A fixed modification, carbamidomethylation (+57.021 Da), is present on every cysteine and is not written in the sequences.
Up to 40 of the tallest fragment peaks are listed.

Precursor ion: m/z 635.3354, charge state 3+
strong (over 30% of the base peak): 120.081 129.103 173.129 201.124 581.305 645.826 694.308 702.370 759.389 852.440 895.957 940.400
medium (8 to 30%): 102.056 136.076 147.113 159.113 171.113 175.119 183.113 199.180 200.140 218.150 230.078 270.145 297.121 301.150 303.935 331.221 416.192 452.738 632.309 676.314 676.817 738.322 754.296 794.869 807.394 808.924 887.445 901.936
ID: LSSVNLESAVPYPTDRR (very high)
Mods: none | Molecular formula: C82H134N24O28 | Monoisotopic mass: 1902.9799 Da | Mass error: +2.3 ppm | Backbone bonds with an ion: 10 of 16 | Observed mass: 1902.984 Da | Residues the ladder does not order: S8-V10, P11-D15
Peak annotations:
- immonium E, 102.056
- immonium Y, 136.076
- int(AV), 171.113
- a2, 173.129
- y1, 175.119
- b2-18, 183.113
- b2, 201.124
- b3-18, 270.145
- int(SVN), 301.150
- y2, 331.221
- y7(2+), 452.738
- y10(2+), 581.305
- y11(2+), 645.826
- y12(2+), 702.370
- y13(2+), 759.389
- y14(2+), 808.924
- y15(2+), 852.440
- y7-17, 887.445
- y16(2+), 895.957

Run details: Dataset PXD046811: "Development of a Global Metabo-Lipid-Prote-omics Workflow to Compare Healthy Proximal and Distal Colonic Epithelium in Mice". Organism: Mus musculus. Recorded for this sample: genotype: wild type; health: healthy. Proteins were cut into peptides with trypsin. Peptides were fragmented with HCD and the spectra were recorded on Q Exactive HF-X.